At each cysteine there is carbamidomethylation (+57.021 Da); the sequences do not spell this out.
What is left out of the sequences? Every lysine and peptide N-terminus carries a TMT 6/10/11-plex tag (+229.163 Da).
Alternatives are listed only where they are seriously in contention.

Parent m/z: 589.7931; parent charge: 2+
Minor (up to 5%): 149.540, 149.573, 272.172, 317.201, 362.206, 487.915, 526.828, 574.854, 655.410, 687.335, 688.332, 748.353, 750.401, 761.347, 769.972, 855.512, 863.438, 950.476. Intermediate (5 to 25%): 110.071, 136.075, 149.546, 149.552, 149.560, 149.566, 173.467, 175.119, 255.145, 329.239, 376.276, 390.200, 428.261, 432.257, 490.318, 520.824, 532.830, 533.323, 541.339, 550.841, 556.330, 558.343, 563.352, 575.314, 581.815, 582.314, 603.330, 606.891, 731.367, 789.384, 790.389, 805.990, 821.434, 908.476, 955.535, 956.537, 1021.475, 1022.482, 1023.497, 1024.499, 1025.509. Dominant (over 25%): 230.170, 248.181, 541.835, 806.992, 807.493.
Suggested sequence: CPEAYGPR
Certainty: 0.90
Modifications: only the fixed ones; Molecular formula: C48[13C]4H80N13[15N]O15S; Share of listed intensity explained: 14%; Bond coverage: 4 of 7; Protein's organism: Chaetomium thermophilum; Observed mass: 1177.572 Da; Order not fixed by the main ion series: P2-A4, Y5-G6
Annotated peaks: 136.075 imm. Y, 175.119 y1, 230.170 intact tag, 255.145 y2-NH3, 272.172 y2, 362.206 a1, 390.200 b1, 687.335 b4, 789.384 y7

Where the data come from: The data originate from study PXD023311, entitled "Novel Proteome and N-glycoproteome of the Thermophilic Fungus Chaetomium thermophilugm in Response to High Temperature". organism=Thermochaetoides thermophila. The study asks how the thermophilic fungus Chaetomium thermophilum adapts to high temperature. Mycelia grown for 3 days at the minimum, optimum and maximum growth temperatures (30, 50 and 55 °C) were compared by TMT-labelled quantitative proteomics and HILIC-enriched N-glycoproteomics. The enzyme used for digestion was trypsin. MS/MS on Q Exactive Plus, fragmentation by HCD.